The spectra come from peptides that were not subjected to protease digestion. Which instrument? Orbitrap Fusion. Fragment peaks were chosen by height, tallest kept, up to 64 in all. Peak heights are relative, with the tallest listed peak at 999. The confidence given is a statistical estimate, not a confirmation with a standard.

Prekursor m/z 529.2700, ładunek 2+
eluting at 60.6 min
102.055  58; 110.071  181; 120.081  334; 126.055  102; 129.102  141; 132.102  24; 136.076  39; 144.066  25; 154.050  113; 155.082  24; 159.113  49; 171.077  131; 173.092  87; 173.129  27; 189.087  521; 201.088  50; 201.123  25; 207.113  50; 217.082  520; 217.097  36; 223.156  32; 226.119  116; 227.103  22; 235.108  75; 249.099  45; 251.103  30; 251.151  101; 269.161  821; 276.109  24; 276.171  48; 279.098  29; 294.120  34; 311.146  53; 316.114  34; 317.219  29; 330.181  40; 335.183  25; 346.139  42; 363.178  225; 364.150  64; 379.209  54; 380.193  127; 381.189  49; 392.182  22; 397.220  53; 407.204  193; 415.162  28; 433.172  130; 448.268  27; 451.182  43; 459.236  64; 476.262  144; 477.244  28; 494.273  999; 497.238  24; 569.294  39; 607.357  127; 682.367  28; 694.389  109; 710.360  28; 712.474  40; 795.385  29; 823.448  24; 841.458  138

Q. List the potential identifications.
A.
- SEFSIPQHL: 0.99

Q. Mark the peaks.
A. 494.273 [y4], 269.161 [y2], 189.087 [a2], 217.082 [b2], 120.081 [F immonium], 363.178 [int PQH], 110.071 [H immonium], 476.262 [y4-18], 841.458 [y7], 433.172 [b4-18], 607.357 [y5], 380.193 [y3-17], 226.119 [int PQ], 694.389 [y6], 251.151 [y2-18], 235.108 [int FS], 364.150 [b3], 102.055 [E immonium], 379.209 [y3-18], 397.220 [y3], 207.113 [int FS-28], 451.182 [b4], 346.139 [b3-18], 217.097 [int FS-18], 477.244 [y4-17], 173.129 [int SI-28], 201.123 [int SI], 823.448 [y7-18], 132.102 [y1]